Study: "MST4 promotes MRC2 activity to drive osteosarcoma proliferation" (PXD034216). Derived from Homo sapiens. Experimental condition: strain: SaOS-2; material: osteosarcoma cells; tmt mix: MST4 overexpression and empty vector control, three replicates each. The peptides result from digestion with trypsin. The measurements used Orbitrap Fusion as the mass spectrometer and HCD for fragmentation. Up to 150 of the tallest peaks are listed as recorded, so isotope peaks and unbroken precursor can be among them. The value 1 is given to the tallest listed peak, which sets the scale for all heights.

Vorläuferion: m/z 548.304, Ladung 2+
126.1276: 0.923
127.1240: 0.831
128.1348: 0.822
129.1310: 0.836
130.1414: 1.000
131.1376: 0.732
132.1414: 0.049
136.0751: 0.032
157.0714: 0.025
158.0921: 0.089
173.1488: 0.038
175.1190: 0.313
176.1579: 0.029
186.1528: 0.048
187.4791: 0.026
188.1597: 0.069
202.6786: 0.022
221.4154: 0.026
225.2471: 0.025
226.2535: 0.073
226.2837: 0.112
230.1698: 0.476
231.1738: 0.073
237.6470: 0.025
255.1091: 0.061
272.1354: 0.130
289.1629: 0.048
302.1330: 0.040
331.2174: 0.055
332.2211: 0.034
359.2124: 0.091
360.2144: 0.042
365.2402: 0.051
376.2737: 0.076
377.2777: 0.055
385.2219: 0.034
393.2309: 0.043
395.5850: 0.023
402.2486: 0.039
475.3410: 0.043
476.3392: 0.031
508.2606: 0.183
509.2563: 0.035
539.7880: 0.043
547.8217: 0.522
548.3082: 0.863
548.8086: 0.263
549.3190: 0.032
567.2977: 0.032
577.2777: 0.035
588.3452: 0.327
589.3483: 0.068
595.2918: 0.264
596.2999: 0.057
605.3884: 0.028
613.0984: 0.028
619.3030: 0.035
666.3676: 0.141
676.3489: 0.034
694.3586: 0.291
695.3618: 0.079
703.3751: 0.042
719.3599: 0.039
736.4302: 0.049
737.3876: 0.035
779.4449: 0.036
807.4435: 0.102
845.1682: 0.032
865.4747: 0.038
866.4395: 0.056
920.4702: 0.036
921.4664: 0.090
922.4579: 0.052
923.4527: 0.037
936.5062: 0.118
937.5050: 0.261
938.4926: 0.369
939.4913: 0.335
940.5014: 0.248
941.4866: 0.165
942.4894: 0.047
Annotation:
- y1 +R, 175.1190
- y2 +N, 289.1629
- y3 +I, 402.2486
- y5 +SV, 588.3452
- y6 +D, 703.3751
- b1 +[TMT6plex]-Y, 393.2309
- b2 +D, 508.2606
- b3 +S, 595.2918
- b4 +V, 694.3586
- b5 +I, 807.4435
- y1-17, 158.0921
- y2-17, 272.1354
- y3-17, 385.2219
- b3-18, 577.2777
- b4-18, 676.3489
- a1, 365.2402
- a3, 567.2977
- a4, 666.3676
- a5, 779.4449
- parent-17^2, 539.7880
- internal DSV, 302.1330
- Y immonium, 136.0751
- intact tag, 230.1698
- reporter ion, 126.1276
- reporter ion, 127.1240
- reporter ion, 128.1348
- reporter ion, 129.1310
- reporter ion, 130.1414
- reporter ion, 131.1376
- reporter ion 13C, 132.1414
- intact tag 13C, 231.1738
- y5 13C, 589.3483
- b3 13C, 596.2999
- b4 13C, 695.3618
Top hit: [TMT6plex]-YDSVINR
How sure: 99%
Also possible: none found
Monoisotopic mass: 1094.5923 Da
Intensity explained: 63%
Backbone bonds with an ion: 6 of 6
Measured neutral mass: 1094.593 Da
Order not fixed by the main ion series: none